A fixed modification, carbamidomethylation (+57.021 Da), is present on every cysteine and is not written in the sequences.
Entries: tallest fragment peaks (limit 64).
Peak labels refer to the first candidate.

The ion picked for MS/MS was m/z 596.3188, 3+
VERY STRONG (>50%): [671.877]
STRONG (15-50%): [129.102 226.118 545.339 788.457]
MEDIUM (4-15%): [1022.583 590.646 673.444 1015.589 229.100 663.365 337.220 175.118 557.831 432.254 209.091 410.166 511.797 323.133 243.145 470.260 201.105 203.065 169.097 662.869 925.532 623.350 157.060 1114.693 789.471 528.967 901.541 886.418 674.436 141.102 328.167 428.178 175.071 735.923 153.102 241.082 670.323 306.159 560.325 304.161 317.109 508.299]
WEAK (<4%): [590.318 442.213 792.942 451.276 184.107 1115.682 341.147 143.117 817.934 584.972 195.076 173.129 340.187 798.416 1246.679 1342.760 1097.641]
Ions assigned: y1 +R (175.118) | y2 +E (304.161) | y3 +K (432.254) | y4 +L (545.339) | y5++ +K (337.220) | y6 +D (788.457) | y7 +L (901.541) | y7++ (451.276) | y8 +N (1015.589) | y8++ (508.299) | y9++ +V (557.831) | y10++ +M (623.350) | y11 +P (1342.760) | y11++ (671.877) | y12++ +K (735.923) | y13++ +N (792.942) | y13+++ (528.967) | b2 +SD (203.065) | b3 +N (317.109) | b8 (886.418) | y9-NH3 (1097.641) | y11-H2O++ (662.869) | y11-NH3++ (663.365) | b4-NH3 (428.178) | b14-NH3++ (798.416) | a2 (175.071) | parent-H2O+++ (590.318) | parent-NH3+++ (590.646) | internal PM-CO (201.105) | internal PM (229.100) | internal NK (243.145) | internal PMV (328.167) | internal PMVN (442.213) | internal PMVNLD (670.323)
Possible sequences:
* SDNKPMVNLDKLKER (99%)
Modified residues: none
Chemical formula: C75H131N23O25S
Calculated monoisotopic mass: 1785.9407 Da
Precursor mass error: -3.4 ppm
Intensity explained: 60%
Protein: SAP domain-containing ribonucleoprotein (SARNP, P82979)
Protein's organism: Homo sapiens

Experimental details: The biological material was derived from Homo sapiens. Precursor fragmentation: HCD.